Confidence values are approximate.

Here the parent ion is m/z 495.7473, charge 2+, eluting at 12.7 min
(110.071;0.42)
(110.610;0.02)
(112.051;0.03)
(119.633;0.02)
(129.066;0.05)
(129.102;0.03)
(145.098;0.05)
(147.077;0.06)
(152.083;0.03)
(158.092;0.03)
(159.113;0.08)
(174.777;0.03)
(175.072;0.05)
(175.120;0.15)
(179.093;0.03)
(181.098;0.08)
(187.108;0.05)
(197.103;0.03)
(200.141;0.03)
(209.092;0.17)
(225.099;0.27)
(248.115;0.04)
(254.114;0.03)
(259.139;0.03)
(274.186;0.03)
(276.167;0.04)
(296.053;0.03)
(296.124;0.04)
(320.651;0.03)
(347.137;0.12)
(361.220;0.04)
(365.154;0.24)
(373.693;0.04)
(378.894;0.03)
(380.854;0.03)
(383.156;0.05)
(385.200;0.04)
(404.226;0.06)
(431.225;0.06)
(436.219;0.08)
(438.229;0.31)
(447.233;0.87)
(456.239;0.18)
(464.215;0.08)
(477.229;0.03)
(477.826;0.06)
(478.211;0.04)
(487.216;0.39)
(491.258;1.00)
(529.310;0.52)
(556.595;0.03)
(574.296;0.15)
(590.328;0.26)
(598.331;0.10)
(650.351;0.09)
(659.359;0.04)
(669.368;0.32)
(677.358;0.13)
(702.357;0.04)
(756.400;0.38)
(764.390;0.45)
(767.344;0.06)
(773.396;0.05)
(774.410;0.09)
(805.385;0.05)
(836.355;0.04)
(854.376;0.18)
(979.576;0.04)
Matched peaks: 175.120: y1 +R | 276.167: y2 +T | 404.226: y3 +Q | 491.258: y4 +S | 590.328: y5 +V | 677.358: y6 +S | 764.390: y7 +S | 431.225: y8²⁺ +P | 158.092: y1-NH3 | 259.139: y2-NH3 | 373.693: y7-H2O²⁺ | 209.092: b2-H2O | 296.124: b3-H2O | 383.156: b4-H2O
Proposed peptide: EPSSVSQTR
Estimated confidence: 0.99
Explained intensity: 29% | Backbone bonds with an ion: 8 of 8 | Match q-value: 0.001 | Protein match: Utrophin (UTRN, P46939) | Protein positions: 2188-2196 | Species: Homo sapiens | Precursor neutral mass: 989.480 Da

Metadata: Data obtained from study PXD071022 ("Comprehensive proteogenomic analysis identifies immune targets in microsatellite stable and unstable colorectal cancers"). Species sampled: Homo sapiens. The sample: material: primary tumor tissue (colon); clinical group: colorectal adenocarcinoma; extract: HLA class I peptides (W6/32 immunoprecipitation). The workflow contained no protease digestion step. Recorded on Orbitrap Ascend.